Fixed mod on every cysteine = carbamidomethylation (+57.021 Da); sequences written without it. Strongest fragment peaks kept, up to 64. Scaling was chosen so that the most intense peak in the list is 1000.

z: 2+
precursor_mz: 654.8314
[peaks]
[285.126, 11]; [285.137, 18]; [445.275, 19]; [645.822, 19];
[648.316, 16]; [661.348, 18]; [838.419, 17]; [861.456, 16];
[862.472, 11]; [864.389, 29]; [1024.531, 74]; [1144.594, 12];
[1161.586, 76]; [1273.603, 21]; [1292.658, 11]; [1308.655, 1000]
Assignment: FHYK[Lactyl]TDQGIK
Posterior probability: 0.90
Elemental formula: C60H89N15O18; Calculated monoisotopic mass: 1307.6510 Da; Precursor mass error: -2.1 ppm; Intensity explained: 94%; Precursor neutral mass: 1307.648 Da
Peak annotations: 285.137 = b2, 445.275 = y4, 645.822 = parent-H2O++, 648.316 = b4, 661.348 = y6, 861.456 = y7, 864.389 = b6, 1024.531 = y8, 1161.586 = y9, 1308.655 = parent

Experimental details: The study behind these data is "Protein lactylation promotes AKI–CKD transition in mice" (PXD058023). The sample originates from Mus musculus. Sample details: material: kidney. Cleavage enzyme: trypsin. Data were collected on timsTOF Pro. Multiply charged fragments may be listed at their singly charged m/z, since the data were charge-deconvoluted.